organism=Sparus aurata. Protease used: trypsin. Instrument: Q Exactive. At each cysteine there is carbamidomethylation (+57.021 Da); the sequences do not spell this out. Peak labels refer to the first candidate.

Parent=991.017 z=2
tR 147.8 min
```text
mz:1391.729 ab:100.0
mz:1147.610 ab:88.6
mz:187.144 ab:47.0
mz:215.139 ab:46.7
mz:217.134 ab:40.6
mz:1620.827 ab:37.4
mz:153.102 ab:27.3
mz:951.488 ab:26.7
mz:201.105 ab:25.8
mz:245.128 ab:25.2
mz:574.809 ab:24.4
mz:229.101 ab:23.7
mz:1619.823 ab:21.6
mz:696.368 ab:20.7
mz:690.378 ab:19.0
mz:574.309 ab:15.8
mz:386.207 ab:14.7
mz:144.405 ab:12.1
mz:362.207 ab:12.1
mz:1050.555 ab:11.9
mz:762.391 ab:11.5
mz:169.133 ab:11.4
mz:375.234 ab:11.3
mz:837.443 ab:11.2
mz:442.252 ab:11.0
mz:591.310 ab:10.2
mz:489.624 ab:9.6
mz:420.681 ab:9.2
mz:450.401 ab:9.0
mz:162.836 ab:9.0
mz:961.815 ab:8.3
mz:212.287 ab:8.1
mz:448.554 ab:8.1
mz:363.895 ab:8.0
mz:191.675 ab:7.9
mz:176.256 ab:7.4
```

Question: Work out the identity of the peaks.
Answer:
187.144,a2
201.105,internal PM-CO
215.139,b2
217.134,internal FP-CO
229.101,internal PM
245.128,internal FP
362.207,b3
375.234,y3
574.309,y10²⁺
591.310,y5
690.378,y6
696.368,y12²⁺
837.443,y7
951.488,y8
1050.555,y9
1147.610,y10
1391.729,y12
1619.823,y14
1620.827,y14+i

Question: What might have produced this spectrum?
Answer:
1) TLFPMPFPVNFVSESIR: 0.99

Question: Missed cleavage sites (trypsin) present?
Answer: None were missed.

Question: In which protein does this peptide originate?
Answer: Presequence protease, mitochondrial (PITRM1, A0A671YWV9), residues 844 to 860.

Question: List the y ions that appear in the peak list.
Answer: y3, y5, y6, y7, y8, y9, y10, y12 and y14.